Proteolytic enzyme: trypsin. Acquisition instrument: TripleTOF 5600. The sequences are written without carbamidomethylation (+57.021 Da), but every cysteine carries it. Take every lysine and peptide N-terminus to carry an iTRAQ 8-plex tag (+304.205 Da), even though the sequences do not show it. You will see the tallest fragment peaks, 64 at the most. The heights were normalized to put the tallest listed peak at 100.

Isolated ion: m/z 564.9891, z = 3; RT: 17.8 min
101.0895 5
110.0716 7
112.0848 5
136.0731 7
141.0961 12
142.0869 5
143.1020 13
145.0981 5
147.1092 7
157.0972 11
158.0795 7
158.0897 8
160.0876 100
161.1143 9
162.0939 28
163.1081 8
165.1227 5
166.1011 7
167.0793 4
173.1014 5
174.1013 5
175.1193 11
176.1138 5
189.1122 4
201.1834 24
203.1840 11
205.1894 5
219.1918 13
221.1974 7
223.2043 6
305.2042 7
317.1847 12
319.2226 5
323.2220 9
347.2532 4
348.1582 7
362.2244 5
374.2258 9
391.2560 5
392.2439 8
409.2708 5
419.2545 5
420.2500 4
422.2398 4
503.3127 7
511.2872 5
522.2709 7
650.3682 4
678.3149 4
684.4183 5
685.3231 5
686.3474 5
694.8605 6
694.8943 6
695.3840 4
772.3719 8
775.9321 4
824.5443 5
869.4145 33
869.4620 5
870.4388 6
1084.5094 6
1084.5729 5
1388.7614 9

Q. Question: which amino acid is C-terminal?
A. The residue is arginine (R).

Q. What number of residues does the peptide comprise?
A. 9 residues in total.

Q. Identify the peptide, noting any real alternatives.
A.
* SKPSYFAER (high, 99%)

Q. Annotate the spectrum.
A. 136.0731 -> imm Y, 158.0897 -> y1-NH3, 175.1193 -> y1, 392.2439 -> b1, 522.2709 -> y4, 685.3231 -> y5, 772.3719 -> y6, 824.5443 -> b2, 869.4145 -> y7